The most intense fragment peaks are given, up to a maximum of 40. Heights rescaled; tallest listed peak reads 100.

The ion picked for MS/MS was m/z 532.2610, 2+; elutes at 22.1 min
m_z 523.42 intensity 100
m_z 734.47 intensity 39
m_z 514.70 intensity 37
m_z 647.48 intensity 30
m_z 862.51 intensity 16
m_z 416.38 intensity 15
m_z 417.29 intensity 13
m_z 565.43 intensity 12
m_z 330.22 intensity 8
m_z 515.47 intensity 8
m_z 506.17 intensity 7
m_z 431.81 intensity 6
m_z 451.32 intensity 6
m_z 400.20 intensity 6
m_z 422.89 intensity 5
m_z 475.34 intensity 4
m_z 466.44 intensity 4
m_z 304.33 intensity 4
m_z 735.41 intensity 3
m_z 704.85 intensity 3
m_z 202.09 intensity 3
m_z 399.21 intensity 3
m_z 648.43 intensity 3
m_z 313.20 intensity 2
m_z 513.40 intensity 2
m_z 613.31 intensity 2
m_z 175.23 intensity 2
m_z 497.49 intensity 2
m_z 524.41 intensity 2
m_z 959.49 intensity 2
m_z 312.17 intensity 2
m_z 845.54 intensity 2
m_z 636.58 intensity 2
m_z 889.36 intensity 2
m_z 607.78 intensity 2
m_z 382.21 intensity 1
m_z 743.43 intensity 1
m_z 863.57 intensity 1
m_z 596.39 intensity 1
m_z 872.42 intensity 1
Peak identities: 523.42 = precursor-H2O^2+, 734.47 = y6, 647.48 = y5, 862.51 = y7, 417.29 = b4, 330.22 = b3, 431.81 = y7^2+, 451.32 = y3, 400.20 = b4-NH3, 422.89 = y7-H2O^2+, 475.34 = y8^2+, 466.44 = y8-H2O^2+, 304.33 = y2, 735.41 = y6 isotope, 202.09 = b2, 399.21 = b4-H2O, 648.43 = y5 isotope, 313.20 = b3-NH3, 175.23 = y1, 312.17 = b3-H2O, 863.57 = y7 isotope
Top hit: NSQSPVFER
Est. probability: 0.99
Next best: none
Molecular formula: C45H70N14O16
Monoisotopic mass: 1062.5094 Da
Share of listed intensity explained: 72%
Backbone bonds with an ion: 7 of 8
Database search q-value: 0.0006
Residues whose order the peaks leave open: P5-V6

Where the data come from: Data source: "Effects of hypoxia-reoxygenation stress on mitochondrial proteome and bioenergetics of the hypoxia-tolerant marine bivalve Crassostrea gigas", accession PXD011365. Species of origin: Magallana gigas. Sample conditions: material: gill mitochondria. Proteolysis was carried out with trypsin. These are CID spectra. Fragment masses are of low resolution, good to about 0.5 m/z.